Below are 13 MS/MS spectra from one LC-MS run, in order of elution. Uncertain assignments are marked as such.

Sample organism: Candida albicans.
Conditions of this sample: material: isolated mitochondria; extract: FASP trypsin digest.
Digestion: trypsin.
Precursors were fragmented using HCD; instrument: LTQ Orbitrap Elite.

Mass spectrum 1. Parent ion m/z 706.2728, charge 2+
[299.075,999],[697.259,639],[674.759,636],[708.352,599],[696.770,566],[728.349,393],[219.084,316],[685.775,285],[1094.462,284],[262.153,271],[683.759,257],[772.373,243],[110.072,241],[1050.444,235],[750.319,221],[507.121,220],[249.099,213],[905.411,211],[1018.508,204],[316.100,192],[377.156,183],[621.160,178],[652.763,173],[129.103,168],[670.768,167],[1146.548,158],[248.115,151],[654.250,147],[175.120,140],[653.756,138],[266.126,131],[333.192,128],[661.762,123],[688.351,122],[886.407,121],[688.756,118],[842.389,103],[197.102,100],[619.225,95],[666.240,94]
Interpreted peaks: nothing assigned
Best hit: unassigned

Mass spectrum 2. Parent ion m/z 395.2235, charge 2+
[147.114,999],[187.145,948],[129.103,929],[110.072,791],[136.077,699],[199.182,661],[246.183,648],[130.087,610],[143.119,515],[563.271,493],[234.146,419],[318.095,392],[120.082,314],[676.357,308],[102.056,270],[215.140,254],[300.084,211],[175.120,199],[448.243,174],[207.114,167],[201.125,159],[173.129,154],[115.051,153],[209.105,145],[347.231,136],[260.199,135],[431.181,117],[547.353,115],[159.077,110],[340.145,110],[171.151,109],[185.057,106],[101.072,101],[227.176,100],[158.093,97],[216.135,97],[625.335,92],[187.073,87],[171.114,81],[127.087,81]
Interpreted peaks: 147.114 y1 +K; 246.183 y2 +V; 448.243 y4 +SD; 563.271 y5 +D; 676.357 y6 +L; 227.176 b2 +LL; 129.103 y1-18; 130.087 y1-17; 199.182 a2; 300.084 internal DSD-18; 318.095 internal DSD; 431.181 internal LDSD
Best hit: LLDSDVK, high

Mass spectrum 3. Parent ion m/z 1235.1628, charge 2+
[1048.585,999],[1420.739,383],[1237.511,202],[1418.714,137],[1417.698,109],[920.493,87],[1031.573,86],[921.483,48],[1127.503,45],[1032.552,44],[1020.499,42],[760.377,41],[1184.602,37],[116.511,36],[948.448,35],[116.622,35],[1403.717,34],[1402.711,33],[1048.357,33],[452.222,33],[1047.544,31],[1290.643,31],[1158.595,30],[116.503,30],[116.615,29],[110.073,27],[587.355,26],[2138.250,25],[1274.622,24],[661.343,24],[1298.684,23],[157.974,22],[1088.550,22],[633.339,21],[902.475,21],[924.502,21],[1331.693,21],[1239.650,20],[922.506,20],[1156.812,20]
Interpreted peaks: nothing assigned
Best hit: not identified

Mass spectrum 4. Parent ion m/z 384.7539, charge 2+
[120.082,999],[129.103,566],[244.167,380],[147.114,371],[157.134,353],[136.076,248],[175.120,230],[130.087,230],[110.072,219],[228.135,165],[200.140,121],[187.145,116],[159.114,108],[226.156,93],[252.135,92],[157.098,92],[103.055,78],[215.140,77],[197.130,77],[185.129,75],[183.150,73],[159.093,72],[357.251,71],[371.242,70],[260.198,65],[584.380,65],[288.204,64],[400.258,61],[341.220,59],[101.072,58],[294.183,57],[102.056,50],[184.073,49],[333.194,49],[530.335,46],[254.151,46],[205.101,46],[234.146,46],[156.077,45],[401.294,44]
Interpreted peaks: 147.114 y1 +K; 244.167 y2 +P; 357.251 y3 +L; 584.380 y5 +NI; 185.129 b2 +AL; 129.103 y1-18; 130.087 y1-17; 226.156 y2-18; 157.134 a2; 341.220 internal LNI
Best hit: ALNILPK, moderate

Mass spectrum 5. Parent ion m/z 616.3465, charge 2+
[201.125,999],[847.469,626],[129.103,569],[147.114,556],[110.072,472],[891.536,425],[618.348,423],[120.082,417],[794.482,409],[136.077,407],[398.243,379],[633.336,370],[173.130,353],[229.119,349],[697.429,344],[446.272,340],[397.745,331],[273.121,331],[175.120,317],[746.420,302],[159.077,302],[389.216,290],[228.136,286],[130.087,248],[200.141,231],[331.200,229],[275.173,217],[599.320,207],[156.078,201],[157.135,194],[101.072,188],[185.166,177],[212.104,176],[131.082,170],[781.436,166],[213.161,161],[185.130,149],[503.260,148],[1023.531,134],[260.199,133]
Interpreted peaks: nothing assigned
Best hit: none found

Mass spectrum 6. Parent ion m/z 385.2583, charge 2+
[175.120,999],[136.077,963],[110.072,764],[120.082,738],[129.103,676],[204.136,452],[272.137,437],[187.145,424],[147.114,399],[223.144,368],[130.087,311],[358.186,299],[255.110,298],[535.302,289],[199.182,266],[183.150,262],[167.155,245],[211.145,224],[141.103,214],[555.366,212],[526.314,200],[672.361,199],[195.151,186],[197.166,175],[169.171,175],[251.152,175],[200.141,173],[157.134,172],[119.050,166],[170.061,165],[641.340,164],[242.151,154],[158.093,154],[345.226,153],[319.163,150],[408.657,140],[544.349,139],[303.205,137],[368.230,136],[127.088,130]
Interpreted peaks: nothing assigned
Best hit: no reliable match

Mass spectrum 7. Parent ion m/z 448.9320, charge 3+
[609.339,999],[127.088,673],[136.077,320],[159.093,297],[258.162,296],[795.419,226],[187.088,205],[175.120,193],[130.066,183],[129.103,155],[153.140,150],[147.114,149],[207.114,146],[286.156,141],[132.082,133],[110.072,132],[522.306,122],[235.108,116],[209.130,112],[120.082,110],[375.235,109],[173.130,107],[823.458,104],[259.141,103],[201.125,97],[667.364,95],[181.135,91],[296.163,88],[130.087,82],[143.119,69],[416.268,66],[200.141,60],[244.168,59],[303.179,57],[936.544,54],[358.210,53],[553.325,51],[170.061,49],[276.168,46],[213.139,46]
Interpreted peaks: 175.120 y1 +R; 276.168 y2 +T; 522.306 y4 +VF; 259.141 y2-17; 200.141 a2; 120.082 F immonium
Best hit: INIRTPQVFTR, moderate

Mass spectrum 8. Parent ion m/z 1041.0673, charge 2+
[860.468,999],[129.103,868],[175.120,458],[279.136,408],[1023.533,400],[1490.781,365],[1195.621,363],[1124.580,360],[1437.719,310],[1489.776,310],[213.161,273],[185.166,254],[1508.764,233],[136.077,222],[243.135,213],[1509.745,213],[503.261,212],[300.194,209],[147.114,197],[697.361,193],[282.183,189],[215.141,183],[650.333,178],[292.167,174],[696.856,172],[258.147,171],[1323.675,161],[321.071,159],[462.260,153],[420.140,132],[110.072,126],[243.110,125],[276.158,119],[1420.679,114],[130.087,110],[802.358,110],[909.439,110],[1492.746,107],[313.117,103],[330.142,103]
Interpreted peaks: nothing assigned
Best hit: no reliable match

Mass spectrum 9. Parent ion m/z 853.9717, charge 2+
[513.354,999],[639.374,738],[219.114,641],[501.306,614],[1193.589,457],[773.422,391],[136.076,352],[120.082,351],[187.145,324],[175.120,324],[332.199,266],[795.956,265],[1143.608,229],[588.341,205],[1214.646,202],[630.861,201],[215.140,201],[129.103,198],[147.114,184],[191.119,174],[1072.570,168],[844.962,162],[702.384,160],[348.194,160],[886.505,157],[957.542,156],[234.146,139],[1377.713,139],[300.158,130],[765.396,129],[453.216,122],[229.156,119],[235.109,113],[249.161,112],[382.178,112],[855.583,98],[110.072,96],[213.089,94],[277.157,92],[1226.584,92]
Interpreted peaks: nothing assigned
Best hit: unassigned

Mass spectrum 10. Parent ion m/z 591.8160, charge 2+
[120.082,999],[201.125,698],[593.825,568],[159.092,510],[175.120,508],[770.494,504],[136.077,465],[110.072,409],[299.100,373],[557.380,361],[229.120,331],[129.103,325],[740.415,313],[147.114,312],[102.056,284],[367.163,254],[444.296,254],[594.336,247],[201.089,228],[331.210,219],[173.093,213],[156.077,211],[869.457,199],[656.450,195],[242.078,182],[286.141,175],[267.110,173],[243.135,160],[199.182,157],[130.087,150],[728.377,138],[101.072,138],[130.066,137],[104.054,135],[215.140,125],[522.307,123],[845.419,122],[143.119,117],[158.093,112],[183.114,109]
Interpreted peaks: 175.120 y1 +R; 522.307 y4 +AYL; 740.415 y6 +FA; 869.457 y7 +E; 201.089 b2 +EA; 158.093 y1-17; 102.056 a1; 173.093 a2; 120.082 F immonium; 136.077 Y immonium
Best hit: EALEFAAYLR, moderate

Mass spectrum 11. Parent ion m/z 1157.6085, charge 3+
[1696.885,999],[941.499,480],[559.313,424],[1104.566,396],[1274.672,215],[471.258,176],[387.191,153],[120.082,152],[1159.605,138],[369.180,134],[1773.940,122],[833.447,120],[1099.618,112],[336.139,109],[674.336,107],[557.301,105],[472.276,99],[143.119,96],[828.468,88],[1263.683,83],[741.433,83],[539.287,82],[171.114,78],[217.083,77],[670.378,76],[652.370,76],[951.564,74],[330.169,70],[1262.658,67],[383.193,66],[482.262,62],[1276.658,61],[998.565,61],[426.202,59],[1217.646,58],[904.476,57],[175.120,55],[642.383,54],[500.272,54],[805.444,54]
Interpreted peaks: nothing assigned
Best hit: not identified

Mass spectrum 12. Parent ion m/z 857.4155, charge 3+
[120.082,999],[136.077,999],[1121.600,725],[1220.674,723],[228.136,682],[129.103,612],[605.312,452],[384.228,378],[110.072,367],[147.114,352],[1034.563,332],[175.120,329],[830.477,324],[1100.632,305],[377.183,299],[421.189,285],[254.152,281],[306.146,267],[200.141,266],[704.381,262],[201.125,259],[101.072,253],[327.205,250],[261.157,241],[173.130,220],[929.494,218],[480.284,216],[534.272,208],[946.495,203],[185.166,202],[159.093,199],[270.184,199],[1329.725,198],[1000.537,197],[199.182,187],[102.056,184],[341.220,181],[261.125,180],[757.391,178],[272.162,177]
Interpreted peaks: nothing assigned
Best hit: unknown

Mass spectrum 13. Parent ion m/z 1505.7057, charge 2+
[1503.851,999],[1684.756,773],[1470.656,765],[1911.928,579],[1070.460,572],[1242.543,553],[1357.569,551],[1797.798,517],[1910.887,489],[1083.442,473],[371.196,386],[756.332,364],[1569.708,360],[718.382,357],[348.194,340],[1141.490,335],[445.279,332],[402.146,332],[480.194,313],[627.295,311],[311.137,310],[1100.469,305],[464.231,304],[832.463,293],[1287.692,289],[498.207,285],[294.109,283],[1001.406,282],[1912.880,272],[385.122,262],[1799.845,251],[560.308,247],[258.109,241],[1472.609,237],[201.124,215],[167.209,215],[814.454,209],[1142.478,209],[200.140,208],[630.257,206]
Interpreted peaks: nothing assigned
Best hit: no reliable match